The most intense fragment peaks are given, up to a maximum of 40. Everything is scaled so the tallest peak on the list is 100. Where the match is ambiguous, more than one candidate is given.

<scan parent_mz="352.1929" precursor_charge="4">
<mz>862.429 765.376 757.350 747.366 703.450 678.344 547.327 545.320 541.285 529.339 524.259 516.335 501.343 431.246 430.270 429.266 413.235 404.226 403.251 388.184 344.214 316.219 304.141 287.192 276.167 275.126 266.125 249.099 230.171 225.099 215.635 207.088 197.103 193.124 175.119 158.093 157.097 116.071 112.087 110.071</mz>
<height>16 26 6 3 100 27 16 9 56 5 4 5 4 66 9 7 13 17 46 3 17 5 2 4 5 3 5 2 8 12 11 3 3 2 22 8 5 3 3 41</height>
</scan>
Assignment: (+229.16)-GGSLPSHHQTR, firm, 99%
Molecular formula: C56[13C]4H97N20[15N]O18 | Monoisotopic mass: 1404.7425 Da | Precursor error: -0.0 ppm | Intensity explained: 69% | Bond coverage: 10 of 10 | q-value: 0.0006 | Source protein: Basement membrane-specific heparan sulfate proteoglycan core protein (HSPG2, P98160) | Observed mass: 1404.742 Da | Stretches of unproven order: none
Identified fragments:
Imm-H: 110.071
Imm-R-NH3: 112.087
y1-NH3: 158.093
y1: 175.119
internal SH-CO: 197.103
internal SH-H2O: 207.088
internal SH: 225.099
tag ion: 230.171
internal HQ: 266.125
internal HH: 275.126
y2: 276.167
b1: 287.192
a2: 316.219
b2: 344.214
a3: 403.251
y3: 404.226
b3-H2O: 413.235
b3: 431.246
y4-NH3: 524.259
y4: 541.285
y5: 678.344
y6-H2O: 747.366
y6: 765.376
y7: 862.429

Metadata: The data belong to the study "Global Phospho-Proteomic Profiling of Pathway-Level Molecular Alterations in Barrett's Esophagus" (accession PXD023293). Sample source (organism): Homo sapiens. The protease used was trypsin. Data acquired on Q Exactive HF-X. The software merged each recognised isotope cluster into one peak at charge 1.